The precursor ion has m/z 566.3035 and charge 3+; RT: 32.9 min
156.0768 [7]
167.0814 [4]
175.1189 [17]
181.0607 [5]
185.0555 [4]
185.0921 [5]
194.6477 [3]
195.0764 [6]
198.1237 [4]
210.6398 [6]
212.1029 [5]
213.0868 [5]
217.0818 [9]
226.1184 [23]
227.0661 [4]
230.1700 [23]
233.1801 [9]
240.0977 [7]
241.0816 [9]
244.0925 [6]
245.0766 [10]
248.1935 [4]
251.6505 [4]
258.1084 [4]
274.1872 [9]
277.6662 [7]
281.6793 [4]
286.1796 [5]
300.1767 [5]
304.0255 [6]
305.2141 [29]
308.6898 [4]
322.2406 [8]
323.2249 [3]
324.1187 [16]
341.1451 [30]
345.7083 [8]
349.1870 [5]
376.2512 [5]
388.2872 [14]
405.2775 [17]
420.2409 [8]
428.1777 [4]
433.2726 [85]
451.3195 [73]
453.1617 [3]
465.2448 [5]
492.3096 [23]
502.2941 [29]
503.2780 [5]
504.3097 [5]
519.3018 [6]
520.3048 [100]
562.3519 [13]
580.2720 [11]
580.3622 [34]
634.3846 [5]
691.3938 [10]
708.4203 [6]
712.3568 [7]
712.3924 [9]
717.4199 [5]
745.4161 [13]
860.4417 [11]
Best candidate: [+304.2071]-QSPQDEQEK[+304.2071]
Reliability: very strong
Modifications: a TMTpro tag on the N-terminus and a TMTpro tag on K9
Elemental formula: C59[13C]14H119N15[15N]4O26
Calculated monoisotopic mass: 1695.8925 Da
Cleavages seen: 7 of 8
Peptide ends: one end was not made by the enzyme
Residues whose order the peaks leave open: P3-Q4
Peak labels: internal SP-H2O at 167.0814, internal SP at 185.0921, internal PQ-CO at 198.1237, internal DE-CO at 217.0818, internal PQ at 226.1184, internal DE-H2O at 227.0661, internal EQ-H2O at 240.0977, internal QD at 244.0925, internal DE at 245.0766, internal EQ at 258.1084, y2-H2O++ at 281.6793, tag ion at 305.2141, internal PQD at 341.1451, y3-H2O++ at 345.7083, a1+ at 405.2775, internal SPQD at 428.1777, b1+ at 433.2726, y1+ at 451.3195, a2+ at 492.3096, b2-H2O+ at 502.2941, b2-NH3+ at 503.2780, b2+ at 520.3048, y2-H2O+ at 562.3519, y2+ at 580.3622, y3-NH3+ at 691.3938, y3+ at 708.4203, a4+ at 717.4199, b4+ at 745.4161, b5+ at 860.4417

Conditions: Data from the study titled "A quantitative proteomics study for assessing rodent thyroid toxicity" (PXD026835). The sample material stems from Rattus norvegicus. Sample details: strain: Wistar (RjHan:WI), male; material: liver; fraction: 2. The proteins were cleaved with trypsin. Peptides were fragmented with HCD and the spectra were recorded on Q Exactive HF.